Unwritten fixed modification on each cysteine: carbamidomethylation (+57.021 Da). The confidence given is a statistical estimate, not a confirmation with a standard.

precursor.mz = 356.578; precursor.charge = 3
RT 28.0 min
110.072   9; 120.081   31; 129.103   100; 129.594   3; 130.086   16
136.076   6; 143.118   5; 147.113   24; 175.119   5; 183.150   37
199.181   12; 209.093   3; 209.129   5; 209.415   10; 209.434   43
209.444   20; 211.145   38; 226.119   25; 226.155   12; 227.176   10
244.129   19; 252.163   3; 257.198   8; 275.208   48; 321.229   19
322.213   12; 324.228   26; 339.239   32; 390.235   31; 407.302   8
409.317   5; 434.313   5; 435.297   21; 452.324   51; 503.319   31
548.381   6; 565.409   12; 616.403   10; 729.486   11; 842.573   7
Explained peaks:
mz,ion
147.113,y1 +K
275.208,y2 +K
390.235,y3 +D
503.319,y4 +L
252.163,y4++
616.403,y5 +L
729.486,y6 +L
842.573,y7 +L
226.155,b2 +KP
339.239,b3 +L
452.324,b4 +L
565.409,b5 +L
129.103,y1-H2O
130.086,y1-NH3
257.198,y2-H2O
129.594,y2-NH3++
209.129,b2-NH3
321.229,b3-H2O
322.213,b3-NH3
434.313,b4-H2O
435.297,b4-NH3
548.381,b5-NH3
183.150,internal-PL-CO
199.181,internal-LL-CO
211.145,internal-PL
227.176,internal-LL
244.129,internal-DK
324.228,internal-PLL
Sequence: KPLLLLDKK (0.99)
PTMs: none | Backbone bonds with an ion: 7 of 8 | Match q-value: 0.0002 | Measured neutral mass: 1066.712 Da | Order not shown by the fragments: K1-P2

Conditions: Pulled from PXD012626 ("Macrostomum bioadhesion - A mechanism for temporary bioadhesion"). The sample is from Macrostomum lignano. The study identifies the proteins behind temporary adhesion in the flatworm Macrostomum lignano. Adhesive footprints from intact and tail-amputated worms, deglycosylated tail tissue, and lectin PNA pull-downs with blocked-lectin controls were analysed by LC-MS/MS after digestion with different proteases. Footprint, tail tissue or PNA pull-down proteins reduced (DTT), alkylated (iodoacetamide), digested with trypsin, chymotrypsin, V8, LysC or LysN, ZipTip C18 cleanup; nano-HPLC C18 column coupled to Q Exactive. Sample details: strain: DV1; material: tail tissue; extract: deglycosylated. Digest: trypsin. Fragmentation: HCD; instrument: Q Exactive.